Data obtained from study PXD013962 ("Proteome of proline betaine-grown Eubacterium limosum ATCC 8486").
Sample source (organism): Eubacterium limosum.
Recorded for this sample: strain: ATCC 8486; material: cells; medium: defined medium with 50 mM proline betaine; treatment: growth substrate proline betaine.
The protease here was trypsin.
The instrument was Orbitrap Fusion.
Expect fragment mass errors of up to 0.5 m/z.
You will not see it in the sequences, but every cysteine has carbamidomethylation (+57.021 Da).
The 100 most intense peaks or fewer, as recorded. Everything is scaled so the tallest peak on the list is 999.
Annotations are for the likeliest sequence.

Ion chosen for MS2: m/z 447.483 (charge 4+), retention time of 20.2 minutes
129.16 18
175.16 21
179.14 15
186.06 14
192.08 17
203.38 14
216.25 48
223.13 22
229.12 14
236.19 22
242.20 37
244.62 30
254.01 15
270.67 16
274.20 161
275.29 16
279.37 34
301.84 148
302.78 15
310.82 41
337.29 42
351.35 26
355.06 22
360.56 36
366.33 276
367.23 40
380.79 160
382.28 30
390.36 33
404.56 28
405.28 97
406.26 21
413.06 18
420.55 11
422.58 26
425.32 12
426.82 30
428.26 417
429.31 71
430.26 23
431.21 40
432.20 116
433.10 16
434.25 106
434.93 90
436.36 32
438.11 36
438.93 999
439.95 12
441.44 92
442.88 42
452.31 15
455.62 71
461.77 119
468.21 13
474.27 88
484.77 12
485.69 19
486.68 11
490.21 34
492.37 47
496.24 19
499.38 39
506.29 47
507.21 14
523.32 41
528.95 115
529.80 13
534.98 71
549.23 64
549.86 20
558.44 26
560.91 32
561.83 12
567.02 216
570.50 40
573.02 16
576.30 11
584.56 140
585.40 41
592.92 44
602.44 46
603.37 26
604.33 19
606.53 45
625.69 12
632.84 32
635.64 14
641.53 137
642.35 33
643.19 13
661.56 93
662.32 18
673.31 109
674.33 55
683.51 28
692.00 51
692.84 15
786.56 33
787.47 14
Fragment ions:
m/z 175.16: y1
m/z 274.20: y2
m/z 405.28: y3
m/z 406.26: y3 13C
m/z 428.26: b12^3
m/z 461.77: b13^3
m/z 584.56: b11^2
m/z 641.53: b12^2
m/z 673.31: b6
m/z 674.33: b6 13C
Putative peptide: ANKDEDLKPGVNTMVR 0.99
PTMs: none
Calculated mass: 1785.9043 Da
Backbone bonds with an ion: 6 of 15
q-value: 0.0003
Measured neutral mass: 1785.903 Da
Order not shown by the fragments: A1-D6, L7-V11